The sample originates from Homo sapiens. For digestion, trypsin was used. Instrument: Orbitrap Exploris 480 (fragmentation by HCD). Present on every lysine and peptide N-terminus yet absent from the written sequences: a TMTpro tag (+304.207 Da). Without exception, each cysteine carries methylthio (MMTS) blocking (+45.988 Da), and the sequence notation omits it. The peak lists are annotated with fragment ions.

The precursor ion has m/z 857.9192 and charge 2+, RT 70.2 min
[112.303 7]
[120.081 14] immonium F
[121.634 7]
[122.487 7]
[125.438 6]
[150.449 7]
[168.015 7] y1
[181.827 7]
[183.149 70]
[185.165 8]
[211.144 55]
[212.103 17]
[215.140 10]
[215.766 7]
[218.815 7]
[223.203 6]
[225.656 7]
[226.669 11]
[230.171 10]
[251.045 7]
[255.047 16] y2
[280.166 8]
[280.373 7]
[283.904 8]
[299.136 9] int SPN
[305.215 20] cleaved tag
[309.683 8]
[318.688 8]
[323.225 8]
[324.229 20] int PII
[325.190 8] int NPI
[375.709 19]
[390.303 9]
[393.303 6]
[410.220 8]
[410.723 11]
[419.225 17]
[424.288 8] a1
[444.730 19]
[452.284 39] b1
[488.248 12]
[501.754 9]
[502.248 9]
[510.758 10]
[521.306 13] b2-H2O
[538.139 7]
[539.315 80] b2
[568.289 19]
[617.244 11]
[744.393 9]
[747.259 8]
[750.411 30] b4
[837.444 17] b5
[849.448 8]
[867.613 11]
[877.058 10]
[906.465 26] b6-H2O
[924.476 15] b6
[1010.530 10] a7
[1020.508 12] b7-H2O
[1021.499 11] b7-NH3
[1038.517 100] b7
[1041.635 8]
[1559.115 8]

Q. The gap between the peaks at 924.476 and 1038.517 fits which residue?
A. Spacing 114.041 -> asparagine (N), residue mass 114.043.

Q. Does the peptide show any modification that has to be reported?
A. No.

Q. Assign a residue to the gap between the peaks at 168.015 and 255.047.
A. Taking the difference yields 87.032, in agreement with serine (S), residue mass 87.032.

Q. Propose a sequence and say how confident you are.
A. FSPNSSNPIIVSC (0.99)

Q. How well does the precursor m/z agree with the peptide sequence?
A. Compared with the calculated m/z (857.9268), the error amounts to -8.9 ppm.

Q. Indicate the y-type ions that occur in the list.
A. y1 and y2.

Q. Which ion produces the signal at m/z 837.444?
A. The peak at m/z 837.444 is the ion b5, which here means the first 5 residues (FSPNS), charge 1+.